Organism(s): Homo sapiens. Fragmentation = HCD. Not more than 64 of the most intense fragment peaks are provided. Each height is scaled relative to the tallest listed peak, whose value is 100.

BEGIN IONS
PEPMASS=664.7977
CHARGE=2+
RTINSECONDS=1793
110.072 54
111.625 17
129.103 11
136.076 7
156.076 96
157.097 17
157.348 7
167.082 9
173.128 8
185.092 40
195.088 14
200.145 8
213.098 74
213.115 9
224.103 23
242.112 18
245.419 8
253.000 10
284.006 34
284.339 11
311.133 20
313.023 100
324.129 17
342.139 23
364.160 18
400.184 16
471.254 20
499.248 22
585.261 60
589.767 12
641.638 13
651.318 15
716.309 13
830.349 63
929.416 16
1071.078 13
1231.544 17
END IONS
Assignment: PSGSAVNMGSVQ(deam)GH, 0.99
Share of listed intensity explained: 68%
Bonds covered: 10 of 13
Protein match: Protein PRRC2B (PRRC2B, Q5JSZ5)
Location: 2168-2181
Observed mass: 1327.581 Da
Stretches of unproven order: S4-A5, G9-V11
Peak annotations: immonium H = 110.072, y1 = 156.076, a2 = 157.097, b2-H2O = 167.082, b2 = 185.092, y2-H2O = 195.088, y2 = 213.098, b3-H2O = 224.103, b3 = 242.112, b4-H2O = 311.133, y3-H2O = 324.129, y3 = 342.139, b5 = 400.184, a6 = 471.254, b6 = 499.248, y6 = 585.261, y7 = 716.309, y8 = 830.349, y9 = 929.416, y13 = 1231.544